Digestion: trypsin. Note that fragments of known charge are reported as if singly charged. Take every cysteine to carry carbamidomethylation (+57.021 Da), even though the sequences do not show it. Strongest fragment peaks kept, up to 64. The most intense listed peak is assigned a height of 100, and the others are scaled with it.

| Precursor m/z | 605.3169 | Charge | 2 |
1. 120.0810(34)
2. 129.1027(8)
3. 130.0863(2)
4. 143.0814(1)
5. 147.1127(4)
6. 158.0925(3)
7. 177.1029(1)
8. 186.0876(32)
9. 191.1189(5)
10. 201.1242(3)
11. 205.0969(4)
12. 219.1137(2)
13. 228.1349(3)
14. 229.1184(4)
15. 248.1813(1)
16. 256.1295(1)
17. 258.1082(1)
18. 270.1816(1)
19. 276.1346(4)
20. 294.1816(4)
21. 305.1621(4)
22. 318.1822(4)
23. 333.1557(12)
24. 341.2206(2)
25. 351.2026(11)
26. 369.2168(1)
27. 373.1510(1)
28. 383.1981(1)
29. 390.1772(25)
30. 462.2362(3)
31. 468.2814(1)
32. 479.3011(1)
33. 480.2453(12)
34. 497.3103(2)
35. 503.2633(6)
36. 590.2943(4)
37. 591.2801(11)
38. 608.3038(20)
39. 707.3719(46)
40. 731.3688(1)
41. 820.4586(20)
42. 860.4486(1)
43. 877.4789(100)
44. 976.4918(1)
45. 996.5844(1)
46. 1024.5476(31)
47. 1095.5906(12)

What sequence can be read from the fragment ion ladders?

The neutral mass calculated from the precursor m/z 605.3169 and charge 2+ is 1208.619 Da.

y series, read from the C-terminus, starting from water plus a proton (19.018):
y1 147.1127: +128.0949 = K
y2 294.1816: +147.0689 = F
y3 351.2026: +57.0210 = G
y4 480.2453: +129.0427 = E
y5 608.3038: +128.0585 = Q
y6 707.3719: +99.0681 = V
y7 820.4586: +113.0867 = L/I
y8 877.4789: +57.0203 = G
y9 1024.5476: +147.0687 = F
y10 1095.5906: +71.0430 = A
Last y ion to whole peptide (MH+): 114.04 = maybe N, or G + G

b-ion ladder, read starting at the N-terminus, from a single proton (1.007):
b2 186.0876: +185.0803 = a gap (could be A + N, or G + Q, in either order)
b3 333.1557: +147.0681 = F
b4 390.1772: +57.0215 = G
b5 503.2633: +113.0861 = L/I

Combined: [114.04 Da]AFGLVQEGFK. These steps give only the mass of each gap. Mass does not tell L from I, so L stands for either.

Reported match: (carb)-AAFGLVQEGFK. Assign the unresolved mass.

(carb)-A accounts for the 114.04 gap (calc. 114.043).
Total: 1208.619 Da calculated, 1208.619 Da from the precursor.

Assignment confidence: 90%
Annotated peaks: y1 at 147.1127, y2 at 294.1816, y3 at 351.2026, y4 at 480.2453, y5 at 608.3038, y6 at 707.3719, y7 at 820.4586, y8 at 877.4789, y9 at 1024.5476, y10 at 1095.5906, b2 at 186.0876, b3 at 333.1557, b4 at 390.1772, b5 at 503.2633, y1-H2O at 129.1027, y1-NH3 at 130.0863, y4-H2O at 462.2362, y5-H2O at 590.2943, y5-NH3 at 591.2801, y8-NH3 at 860.4486, a2 at 158.0925, a3 at 305.1621, internal FG-CO at 177.1029, internal AF-CO at 191.1189, internal FG at 205.0969, internal AF at 219.1137, internal VQ at 228.1349, internal QE at 258.1082, internal GLV at 270.1816, internal AFG at 276.1346, internal FGL at 318.1822, internal LVQ at 341.2206, imm F at 120.0810